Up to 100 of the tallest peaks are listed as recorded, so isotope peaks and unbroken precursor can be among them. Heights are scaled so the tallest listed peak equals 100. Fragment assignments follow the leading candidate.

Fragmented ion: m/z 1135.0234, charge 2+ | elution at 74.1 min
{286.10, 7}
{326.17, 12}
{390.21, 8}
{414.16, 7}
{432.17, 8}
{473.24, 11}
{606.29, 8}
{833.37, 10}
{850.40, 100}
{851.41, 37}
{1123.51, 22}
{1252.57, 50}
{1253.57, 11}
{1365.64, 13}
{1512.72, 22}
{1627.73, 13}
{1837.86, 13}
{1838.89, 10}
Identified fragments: y3 +TRN = 390.21; y5 +SE = 606.29; y7 +PF = 850.40; y9 +C[+57.0215]I = 1123.51; y10 +E = 1252.57; y11 +I = 1365.64; y12 +F = 1512.72; y13 +D = 1627.73; y15 +PL = 1837.86; b5 = 432.17; y7-NH3 = 833.37; b5-H2O = 414.16; int. DPL = 326.17; int. PLDF = 473.24; y7 M+1 = 851.41; y10 M+1 = 1253.57
Leading candidate: GASTDPLDFIEC[+57.0215]IPFSETRN
Conf.: highly likely, 90%
Close rivals: none found
PTMs: carbamidomethylation on C12
Calculated mass: 2268.0369 Da
Precursor error: -2.0 ppm
Explained intensity: 95%
Bond coverage: 9 of 19
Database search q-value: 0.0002
Source protein: Soluble lytic murein transglycosylase SdpA (sdpA, A0A0H3C7P1)
Order not shown by the fragments: G1-D5, P6-L7, C12-I13, P14-F15, S16-E17, T18-N20

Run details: The sample analysed here came from Caulobacter vibrioides. Sample conditions: strain: NA1000 derivative; material: cells; extract: anti-FLAG co-immunoprecipitation after formaldehyde crosslinking. Proteolytic enzyme: trypsin. Fragmentation was carried out by HCD, with Q Exactive Plus as the instrument.